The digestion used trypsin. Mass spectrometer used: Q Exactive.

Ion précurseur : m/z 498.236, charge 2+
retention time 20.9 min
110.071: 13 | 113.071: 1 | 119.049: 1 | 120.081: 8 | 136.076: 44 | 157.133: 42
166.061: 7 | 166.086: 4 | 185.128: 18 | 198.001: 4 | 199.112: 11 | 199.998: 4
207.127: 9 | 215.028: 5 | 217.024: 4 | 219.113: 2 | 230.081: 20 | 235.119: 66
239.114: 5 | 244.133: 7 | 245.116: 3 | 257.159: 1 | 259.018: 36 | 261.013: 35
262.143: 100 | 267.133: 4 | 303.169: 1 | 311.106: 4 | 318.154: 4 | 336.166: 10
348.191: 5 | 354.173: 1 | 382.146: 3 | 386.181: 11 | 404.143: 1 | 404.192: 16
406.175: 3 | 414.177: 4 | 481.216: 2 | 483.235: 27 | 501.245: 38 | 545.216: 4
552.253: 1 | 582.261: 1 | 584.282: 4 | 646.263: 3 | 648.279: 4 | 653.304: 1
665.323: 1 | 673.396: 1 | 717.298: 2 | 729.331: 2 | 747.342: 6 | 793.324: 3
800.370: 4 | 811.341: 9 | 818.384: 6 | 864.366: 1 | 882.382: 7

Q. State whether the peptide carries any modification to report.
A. Yes, the peptide bears oxidation on M4.

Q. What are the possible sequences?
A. LAYM(ox)PHTF
How sure: 99%

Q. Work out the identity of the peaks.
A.
- immonium H, 110.071
- immonium F, 120.081
- immonium Y, 136.076
- a2, 157.133
- y1, 166.086
- b2, 185.128
- internal PH, 235.119
- internal HT, 239.114
- y2, 267.133
- internal YM(ox), 311.106
- internal PHT-H2O, 318.154
- internal PHT, 336.166
- b3, 348.191
- y3-H2O, 386.181
- y3, 404.192
- y6++, 406.175
- y4-H2O, 483.235
- y4, 501.245
- internal YM(ox)PH, 545.216
- y5-CH4SO, 584.282
- y5, 648.279
- b6, 729.331
- y6-CH4SO, 747.342
- y6-H2O, 793.324
- y6, 811.341
- y7-CH4SO, 818.384
- y7-H2O, 864.366
- y7, 882.382

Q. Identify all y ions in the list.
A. y1, y2, y3, y4, y5, y6 and y7.

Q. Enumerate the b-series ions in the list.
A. b2, b3 and b6.